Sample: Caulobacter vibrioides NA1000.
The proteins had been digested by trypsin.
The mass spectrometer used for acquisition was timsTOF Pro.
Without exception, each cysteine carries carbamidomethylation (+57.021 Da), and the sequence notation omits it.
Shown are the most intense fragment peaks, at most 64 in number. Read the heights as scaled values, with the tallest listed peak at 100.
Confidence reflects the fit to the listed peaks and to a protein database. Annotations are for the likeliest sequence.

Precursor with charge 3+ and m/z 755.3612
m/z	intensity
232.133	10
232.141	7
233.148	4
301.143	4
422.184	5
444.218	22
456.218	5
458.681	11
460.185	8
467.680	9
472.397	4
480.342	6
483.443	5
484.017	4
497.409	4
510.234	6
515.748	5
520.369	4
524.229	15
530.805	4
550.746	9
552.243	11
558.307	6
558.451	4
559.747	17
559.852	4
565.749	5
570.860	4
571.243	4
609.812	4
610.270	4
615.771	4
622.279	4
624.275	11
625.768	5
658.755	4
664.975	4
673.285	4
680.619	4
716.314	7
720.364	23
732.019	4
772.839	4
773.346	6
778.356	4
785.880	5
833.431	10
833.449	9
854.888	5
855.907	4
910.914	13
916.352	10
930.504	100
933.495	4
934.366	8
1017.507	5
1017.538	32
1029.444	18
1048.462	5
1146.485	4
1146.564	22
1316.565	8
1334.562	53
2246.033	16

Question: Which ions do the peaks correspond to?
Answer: 232.141 y2, 444.218 y4, 720.364 y6, 833.449 y7, 930.504 y8, 1017.538 y9, 1146.564 y10, 673.285 b7, 934.366 b9, 467.680 b9++, 524.229 b10++, 559.747 b11++, 624.275 b12++, 1334.562 b13, 716.314 b14++, 772.839 b15++, 910.914 b17++, 916.352 b9-H2O, 458.681 b9-H2O++, 1029.444 b10-H2O, 550.746 b11-H2O++, 1316.565 b13-H2O, 773.346 b15++ iso1

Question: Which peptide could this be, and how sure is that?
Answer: SRADAN[Deamidated]GCTLAESPIYLPDGR
Confidence: strong

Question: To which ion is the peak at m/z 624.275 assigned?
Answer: Ion: b12++. m/z: 624.275. Corresponds to the first 12 residues (SRADANGCTLAE), charge 2+.